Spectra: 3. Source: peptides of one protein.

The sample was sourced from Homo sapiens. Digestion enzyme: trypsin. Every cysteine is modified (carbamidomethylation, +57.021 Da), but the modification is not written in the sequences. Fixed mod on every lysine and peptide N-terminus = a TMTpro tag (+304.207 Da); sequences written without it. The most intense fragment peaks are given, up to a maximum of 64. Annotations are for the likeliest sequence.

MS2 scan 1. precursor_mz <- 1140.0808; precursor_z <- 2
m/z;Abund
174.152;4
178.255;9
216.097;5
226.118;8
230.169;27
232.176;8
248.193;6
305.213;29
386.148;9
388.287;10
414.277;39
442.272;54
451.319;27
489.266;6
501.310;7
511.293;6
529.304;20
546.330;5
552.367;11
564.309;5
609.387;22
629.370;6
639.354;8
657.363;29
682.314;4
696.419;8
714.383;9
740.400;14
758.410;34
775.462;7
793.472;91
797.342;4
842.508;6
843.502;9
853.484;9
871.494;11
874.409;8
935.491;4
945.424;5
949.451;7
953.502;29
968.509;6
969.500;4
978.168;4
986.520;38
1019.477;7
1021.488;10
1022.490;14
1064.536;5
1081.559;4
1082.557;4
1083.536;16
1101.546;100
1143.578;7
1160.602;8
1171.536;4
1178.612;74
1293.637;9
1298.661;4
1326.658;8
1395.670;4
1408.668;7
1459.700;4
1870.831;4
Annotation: 451.32 -> y1; 552.37 -> y2; 609.39 -> y3; 696.42 -> y4; 793.47 -> y5; 953.50 -> y6; 1081.56 -> y7; 1178.61 -> y8; 1293.64 -> y9; 1408.67 -> y10; 442.27 -> b1; 529.30 -> b2; 657.36 -> b3; 758.41 -> b4; 871.49 -> b5; 986.52 -> b6; 1101.55 -> b7; 1326.66 -> b9; 775.46 -> y5-H2O; 935.49 -> y6-H2O; 1064.54 -> y7-NH3; 1160.60 -> y8-H2O; 511.29 -> b2-H2O; 639.35 -> b3-H2O; 740.40 -> b4-H2O; 853.48 -> b5-H2O; 968.51 -> b6-H2O; 969.50 -> b6-NH3; 1083.54 -> b7-H2O; 414.28 -> a1; 501.31 -> a2; 629.37 -> a3; 843.50 -> a5; 1298.66 -> a9; 216.10 -> internal-SQ; 226.12 -> internal-PQ; 386.15 -> internal-PQC; 305.21 -> intact tag; 1082.56 -> y7 iso1
Top candidate: HSQTIDDPQCPSGTK
Probability: 0.99

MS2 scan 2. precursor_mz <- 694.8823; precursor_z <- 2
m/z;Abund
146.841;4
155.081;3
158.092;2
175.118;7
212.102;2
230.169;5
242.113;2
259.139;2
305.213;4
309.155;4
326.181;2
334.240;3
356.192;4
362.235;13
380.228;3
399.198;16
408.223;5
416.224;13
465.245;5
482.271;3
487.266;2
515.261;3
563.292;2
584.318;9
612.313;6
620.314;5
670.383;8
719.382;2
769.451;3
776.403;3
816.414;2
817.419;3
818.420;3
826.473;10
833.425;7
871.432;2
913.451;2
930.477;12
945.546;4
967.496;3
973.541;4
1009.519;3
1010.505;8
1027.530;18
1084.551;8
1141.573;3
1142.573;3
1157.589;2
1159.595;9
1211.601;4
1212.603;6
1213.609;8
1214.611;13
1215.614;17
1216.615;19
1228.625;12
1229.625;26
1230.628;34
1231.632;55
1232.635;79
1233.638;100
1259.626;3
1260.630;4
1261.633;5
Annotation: 175.12 -> y1; 416.22 -> y4; 563.29 -> y5; 620.31 -> y6; 719.38 -> y7; 776.40 -> y8; 833.43 -> y9; 930.48 -> y10; 1027.53 -> y11; 362.24 -> b1; 670.38 -> b5; 769.45 -> b6; 826.47 -> b7; 973.54 -> b8; 158.09 -> y1-NH3; 399.20 -> y4-NH3; 913.45 -> y10-NH3; 1009.52 -> y11-H2O; 1010.51 -> y11-NH3; 334.24 -> a1; 945.55 -> a8; 212.10 -> internal-PGG; 242.11 -> internal-PGS; 309.16 -> internal-PPGG; 408.22 -> internal-PPGGV; 465.25 -> internal-PPGGVG; 515.26 -> internal-PGGVGF; 305.21 -> intact tag
Top candidate: GPPGGVGFPGSR
Probability: 0.99

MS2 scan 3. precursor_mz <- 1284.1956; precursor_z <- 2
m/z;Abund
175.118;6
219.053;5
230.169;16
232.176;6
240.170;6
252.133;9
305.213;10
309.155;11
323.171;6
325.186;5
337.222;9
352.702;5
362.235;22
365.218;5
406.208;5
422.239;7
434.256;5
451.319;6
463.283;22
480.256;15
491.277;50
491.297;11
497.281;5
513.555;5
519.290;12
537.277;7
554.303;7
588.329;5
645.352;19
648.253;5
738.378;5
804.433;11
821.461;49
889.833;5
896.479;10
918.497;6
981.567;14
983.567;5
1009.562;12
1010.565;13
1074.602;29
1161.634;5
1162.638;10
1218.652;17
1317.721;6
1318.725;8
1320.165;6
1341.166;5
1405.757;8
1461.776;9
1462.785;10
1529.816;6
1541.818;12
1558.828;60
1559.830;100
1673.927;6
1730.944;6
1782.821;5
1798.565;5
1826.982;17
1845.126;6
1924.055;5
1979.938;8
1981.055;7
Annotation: 175.12 -> y1; 497.28 -> y5; 554.30 -> y6; 821.46 -> y9; 1074.60 -> y12; 1161.63 -> y13; 1218.65 -> y14; 1317.72 -> y15; 1461.78 -> y17; 1558.83 -> y18; 362.24 -> b1; 491.28 -> b2; 588.33 -> b3; 645.35 -> b4; 896.48 -> b7; 1009.56 -> b8; 480.26 -> y5-NH3; 537.28 -> y6-NH3; 804.43 -> y9-NH3; 463.28 -> a2; 981.57 -> a8; 252.13 -> internal-PGP; 309.16 -> internal-GPPG; 323.17 -> internal-PPGA; 325.19 -> internal-GLPG; 365.22 -> internal-PPGL; 406.21 -> internal-PGPPG; 422.24 -> internal-PGLPG; 519.29 -> internal-PGPPGL; 305.21 -> intact tag; 1010.57 -> b8 iso1; 1318.73 -> y15 iso1; 1462.79 -> y17 iso1; 1559.83 -> y18 iso1
Top candidate: GEPGPPGLPGSVGSPGVPGIGPPGAR
Probability: 0.99

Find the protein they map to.
Collagen alpha-1(IV) chain (COL4A1, P02462).